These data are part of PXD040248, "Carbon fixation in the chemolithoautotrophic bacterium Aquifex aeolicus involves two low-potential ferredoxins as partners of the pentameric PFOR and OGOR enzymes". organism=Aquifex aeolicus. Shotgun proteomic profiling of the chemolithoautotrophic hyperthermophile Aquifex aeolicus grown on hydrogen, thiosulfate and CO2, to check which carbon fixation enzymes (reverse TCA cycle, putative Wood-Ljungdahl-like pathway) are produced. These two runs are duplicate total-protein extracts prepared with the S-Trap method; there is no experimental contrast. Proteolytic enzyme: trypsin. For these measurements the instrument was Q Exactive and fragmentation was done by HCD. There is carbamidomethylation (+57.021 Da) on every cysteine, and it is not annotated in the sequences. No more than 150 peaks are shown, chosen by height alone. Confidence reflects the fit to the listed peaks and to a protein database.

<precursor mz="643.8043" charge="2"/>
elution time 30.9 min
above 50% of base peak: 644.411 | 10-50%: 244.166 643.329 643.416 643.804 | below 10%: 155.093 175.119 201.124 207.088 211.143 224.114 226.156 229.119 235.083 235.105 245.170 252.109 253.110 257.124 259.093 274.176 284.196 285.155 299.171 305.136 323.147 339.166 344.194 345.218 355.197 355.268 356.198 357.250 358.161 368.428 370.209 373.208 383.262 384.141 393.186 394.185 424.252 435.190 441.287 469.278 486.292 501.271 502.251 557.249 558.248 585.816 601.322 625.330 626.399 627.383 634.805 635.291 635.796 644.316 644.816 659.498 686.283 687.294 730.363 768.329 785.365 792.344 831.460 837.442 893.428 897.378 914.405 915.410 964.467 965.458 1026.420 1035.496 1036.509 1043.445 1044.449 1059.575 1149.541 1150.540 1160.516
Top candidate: HNAAYEVEEPK [99%]
Modifications: none; Explained intensity: 39%; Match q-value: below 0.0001; Source protein: Glutamate synthase [NADPH] large chain (gltB, O67512); Residues: 783-793; Residues whose order the peaks leave open: P10-K11
Peak identities: 201.124 [EV-CO internal], 224.114 [a2+], 226.156 [y2-H2O+], 229.119 [EV internal], 235.083 [b2-NH3+], 244.166 [y2+], 245.170 [y2+ iso1], 252.109 [b2+], 253.110 [b2+ iso1], 257.124 [NAA internal], 259.093 [EE internal], 305.136 [b3-H2O+], 323.147 [b3+], 355.197 [y3-H2O+], 356.198 [y3-H2O+ iso1], 358.161 [EVE internal], 373.208 [y3+], 393.186 [b7++], 394.185 [b4+], 435.190 [AAYE internal], 502.251 [y4+], 557.249 [b5+], 558.248 [b5+ iso1], 601.322 [y5+], 634.805 [prec-H2O++], 635.291 [prec-NH3++], 635.796 [prec-NH3++ iso1], 643.804 [prec++], 686.283 [b6+], 730.363 [y6+], 768.329 [b7-NH3+], 785.365 [b7+], 893.428 [y7+], 897.378 [b8-NH3+], 914.405 [b8+], 915.410 [b8+ iso1], 964.467 [y8+], 1026.420 [b9-NH3+], 1035.496 [y9+], 1043.445 [b9+], 1044.449 [b9+ iso1], 1149.541 [y10+], 1150.540 [y10+ iso1]